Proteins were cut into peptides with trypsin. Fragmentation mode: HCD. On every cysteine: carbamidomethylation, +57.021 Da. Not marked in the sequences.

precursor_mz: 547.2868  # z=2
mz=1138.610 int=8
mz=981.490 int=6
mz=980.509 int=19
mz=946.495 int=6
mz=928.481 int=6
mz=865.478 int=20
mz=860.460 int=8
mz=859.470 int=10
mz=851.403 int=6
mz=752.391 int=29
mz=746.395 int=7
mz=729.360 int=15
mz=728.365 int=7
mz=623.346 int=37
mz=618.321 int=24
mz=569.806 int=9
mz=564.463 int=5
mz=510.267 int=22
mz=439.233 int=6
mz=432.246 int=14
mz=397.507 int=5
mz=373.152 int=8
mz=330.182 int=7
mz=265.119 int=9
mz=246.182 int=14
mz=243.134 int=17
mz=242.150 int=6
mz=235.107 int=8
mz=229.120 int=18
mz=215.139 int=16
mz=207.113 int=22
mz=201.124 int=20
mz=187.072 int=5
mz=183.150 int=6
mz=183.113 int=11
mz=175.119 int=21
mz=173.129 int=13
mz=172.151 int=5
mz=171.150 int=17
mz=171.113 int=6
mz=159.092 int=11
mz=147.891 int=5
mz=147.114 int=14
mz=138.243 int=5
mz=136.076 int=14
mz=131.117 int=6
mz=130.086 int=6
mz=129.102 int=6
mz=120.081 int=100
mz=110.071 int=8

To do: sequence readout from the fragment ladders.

Neutral mass 1092.559 Da (precursor m/z 547.2868, 2+).

From a start of water plus a proton (19.018), the y ions read from the C-terminal end:
y1 147.114: +128.096 = K
y2 246.182: +99.068 = V
y ion 432.246: +186.064 = possibly W, or A + D, or E + G (order not shown)
y ion 618.321: +186.075 = W
y ion 746.395: +128.074 = Q
y ion 859.470: +113.075 = L/I
y ion 946.495: +87.025 = S
Final y -> MH+: 147.07 = F

What the steps support is FSLQW[186.064 Da]VK; they leave the rest open. Each L may be isoleucine.

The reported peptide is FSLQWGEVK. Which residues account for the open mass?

- GE: calculated 186.064, observed 186.064
Whole peptide: calculated 1092.560 Da, measured 1092.559.

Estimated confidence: high, 99%
Matched peaks:
120.081 → imm. F
129.102 → y1-H2O
130.086 → y1-NH3
147.114 → y1
159.092 → imm. W
173.129 → SL-CO internal
183.113 → SL-H2O internal
187.072 → GE internal
201.124 → SL internal
207.113 → a2
229.120 → EV internal
235.107 → b2
242.150 → LQ internal
246.182 → y2
330.182 → b3-H2O
373.152 → WGE internal
432.246 → y4
618.321 → y5
728.365 → y6-H2O
729.360 → y6-NH3
746.395 → y6
859.470 → y7
928.481 → y8-H2O
946.495 → y8